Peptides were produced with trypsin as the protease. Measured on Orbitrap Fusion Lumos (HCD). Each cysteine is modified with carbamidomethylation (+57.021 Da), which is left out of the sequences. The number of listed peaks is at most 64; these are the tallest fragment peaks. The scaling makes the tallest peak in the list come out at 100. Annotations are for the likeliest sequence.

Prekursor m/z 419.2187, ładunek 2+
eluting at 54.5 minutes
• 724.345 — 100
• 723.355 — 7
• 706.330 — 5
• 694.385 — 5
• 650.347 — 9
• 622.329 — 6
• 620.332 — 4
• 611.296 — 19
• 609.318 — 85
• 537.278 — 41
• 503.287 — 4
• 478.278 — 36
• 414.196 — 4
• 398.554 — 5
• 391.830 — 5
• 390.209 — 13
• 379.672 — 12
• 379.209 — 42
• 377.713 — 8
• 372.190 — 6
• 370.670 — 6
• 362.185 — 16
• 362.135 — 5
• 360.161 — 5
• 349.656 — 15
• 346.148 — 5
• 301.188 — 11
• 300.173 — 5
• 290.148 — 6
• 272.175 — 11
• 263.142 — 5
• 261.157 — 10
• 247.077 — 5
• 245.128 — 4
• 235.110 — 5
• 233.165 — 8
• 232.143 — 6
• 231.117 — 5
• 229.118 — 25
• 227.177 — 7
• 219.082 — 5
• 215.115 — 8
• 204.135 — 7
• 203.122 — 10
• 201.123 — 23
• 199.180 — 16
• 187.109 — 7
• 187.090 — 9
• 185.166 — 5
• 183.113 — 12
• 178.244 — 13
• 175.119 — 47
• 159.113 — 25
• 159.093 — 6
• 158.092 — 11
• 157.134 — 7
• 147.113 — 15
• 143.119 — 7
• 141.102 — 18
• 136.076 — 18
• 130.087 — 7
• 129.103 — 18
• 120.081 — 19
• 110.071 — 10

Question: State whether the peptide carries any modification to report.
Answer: No modifications to list.

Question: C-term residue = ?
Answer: Arginine (R)

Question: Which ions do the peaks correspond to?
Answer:
m/z 175.119: y1
m/z 232.143: y2
m/z 379.209: y3
m/z 478.278: y4
m/z 609.318: y5
m/z 724.345: y6
m/z 229.118: b2
m/z 360.161: b3
m/z 158.092: y1-NH3
m/z 215.115: y2-NH3
m/z 362.185: y3-NH3
m/z 706.330: y6-H2O
m/z 201.123: a2
m/z 203.122: MV-CO internal
m/z 219.082: DM-CO internal
m/z 231.117: MV internal
m/z 247.077: DM internal
m/z 120.081: immonium F

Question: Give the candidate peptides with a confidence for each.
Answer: IDMVFGR
Confidence: very high

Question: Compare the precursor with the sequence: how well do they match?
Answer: Since the calculated m/z is 419.2180, the error works out to +1.7 ppm.